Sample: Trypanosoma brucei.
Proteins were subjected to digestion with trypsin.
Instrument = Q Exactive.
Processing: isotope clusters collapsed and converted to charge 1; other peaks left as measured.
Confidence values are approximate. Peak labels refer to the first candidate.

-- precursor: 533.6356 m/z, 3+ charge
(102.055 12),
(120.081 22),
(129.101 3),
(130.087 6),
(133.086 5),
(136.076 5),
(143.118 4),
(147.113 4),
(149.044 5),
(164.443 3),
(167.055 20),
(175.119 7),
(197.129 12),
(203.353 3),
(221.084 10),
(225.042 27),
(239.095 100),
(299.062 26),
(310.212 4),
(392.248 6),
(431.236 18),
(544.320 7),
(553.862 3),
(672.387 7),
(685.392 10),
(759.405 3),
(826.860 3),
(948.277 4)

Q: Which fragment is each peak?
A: 175.119: y1 +R; 431.236: y3 +QQ; 544.320: y4 +I; 310.212: b3 +LPV; 685.392: b6 +LFD; 102.055: imm. E; 120.081: imm. F

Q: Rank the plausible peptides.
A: LPVLFDIEQIQQR
Confidence in the match: very strong, 99%

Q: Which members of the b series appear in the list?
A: b3 and b6.

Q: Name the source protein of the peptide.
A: Dynein heavy chain, putative (30J2.85, Q585U4), residues 3980 to 3992.

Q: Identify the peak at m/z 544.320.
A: m/z 544.320: y4, the last 4 residues (IQQR), charge 1+.

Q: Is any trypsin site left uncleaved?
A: There are none.